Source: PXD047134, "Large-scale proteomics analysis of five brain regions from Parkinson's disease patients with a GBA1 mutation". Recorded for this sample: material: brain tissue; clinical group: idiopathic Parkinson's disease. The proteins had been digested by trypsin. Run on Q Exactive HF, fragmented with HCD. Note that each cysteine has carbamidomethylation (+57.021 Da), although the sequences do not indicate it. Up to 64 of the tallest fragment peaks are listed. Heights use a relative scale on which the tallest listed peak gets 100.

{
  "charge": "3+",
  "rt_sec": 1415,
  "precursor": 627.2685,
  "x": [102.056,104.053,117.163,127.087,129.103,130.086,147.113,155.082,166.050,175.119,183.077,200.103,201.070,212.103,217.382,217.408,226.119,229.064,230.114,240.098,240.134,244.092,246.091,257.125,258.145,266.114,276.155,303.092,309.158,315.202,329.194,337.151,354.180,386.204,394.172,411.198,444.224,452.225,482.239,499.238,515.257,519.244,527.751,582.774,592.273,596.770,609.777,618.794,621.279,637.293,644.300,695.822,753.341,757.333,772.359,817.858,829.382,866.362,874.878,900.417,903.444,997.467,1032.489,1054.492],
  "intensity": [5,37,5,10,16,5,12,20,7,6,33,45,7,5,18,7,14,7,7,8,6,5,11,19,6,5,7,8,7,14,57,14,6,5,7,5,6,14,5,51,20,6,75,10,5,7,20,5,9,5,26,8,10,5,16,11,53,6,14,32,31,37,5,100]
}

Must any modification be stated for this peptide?
None.

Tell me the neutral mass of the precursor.
1878.784 Da, which is the difference m/z − 1.00728 multiplied by 3.

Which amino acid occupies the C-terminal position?
Lysine (K)

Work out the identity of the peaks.
ion	m/z
y_1	147.113
y_2	276.155
y_5	621.279
y_8	903.444
y_8(2+)	452.225
y_9	1032.489
y_12(2+)	695.822
y_13(2+)	753.341
y_14(2+)	817.858
y_15(2+)	874.878
b_2	246.091
y_1-H2O	129.103
y_1-NH3	130.086
y_2-H2O	258.145
y_15-NH3(2+)	866.362
b_2-NH3	229.064
imm E	102.056
imm M	104.053

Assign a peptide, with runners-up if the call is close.
MNEDTQEEPGKSEEEK
Reliability: near certain, 99%